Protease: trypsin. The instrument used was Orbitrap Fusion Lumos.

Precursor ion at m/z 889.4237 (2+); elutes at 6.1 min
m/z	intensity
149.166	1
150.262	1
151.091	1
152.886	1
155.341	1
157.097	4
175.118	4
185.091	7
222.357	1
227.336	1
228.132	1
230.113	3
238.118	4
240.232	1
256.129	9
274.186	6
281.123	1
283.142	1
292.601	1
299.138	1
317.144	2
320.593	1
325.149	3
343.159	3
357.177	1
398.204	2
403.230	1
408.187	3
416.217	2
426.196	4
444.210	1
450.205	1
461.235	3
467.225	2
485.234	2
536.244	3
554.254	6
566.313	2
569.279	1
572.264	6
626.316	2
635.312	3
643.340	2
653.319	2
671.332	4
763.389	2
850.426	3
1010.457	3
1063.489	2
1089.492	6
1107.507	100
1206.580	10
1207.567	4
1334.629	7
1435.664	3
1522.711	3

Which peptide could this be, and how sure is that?
1) SPASTQVPC(+57.02)SSTTAEVR 99%

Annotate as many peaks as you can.
175.118 -> y1, 274.186 -> y2, 403.230 -> y3, 763.389 -> y7, 850.426 -> y8, 1010.457 -> y9, 1107.507 -> y10, 554.254 -> y10++, 1206.580 -> y11, 1334.629 -> y12, 1435.664 -> y13, 1522.711 -> y14, 185.091 -> b2, 256.129 -> b3, 343.159 -> b4, 444.210 -> b5, 572.264 -> b6, 671.332 -> b7, 1089.492 -> y10-H2O, 238.118 -> b3-H2O, 325.149 -> b4-H2O, 426.196 -> b5-H2O, 653.319 -> b7-H2O, 157.097 -> a2, 228.132 -> a3, 643.340 -> a7, 230.113 -> TQ internal, 317.144 -> STQ internal, 357.177 -> PAST internal, 485.234 -> PASTQ internal

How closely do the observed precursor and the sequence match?
Calculated m/z 889.4229 implies an error of +0.9 ppm.

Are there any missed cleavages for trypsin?
Zero missed sites.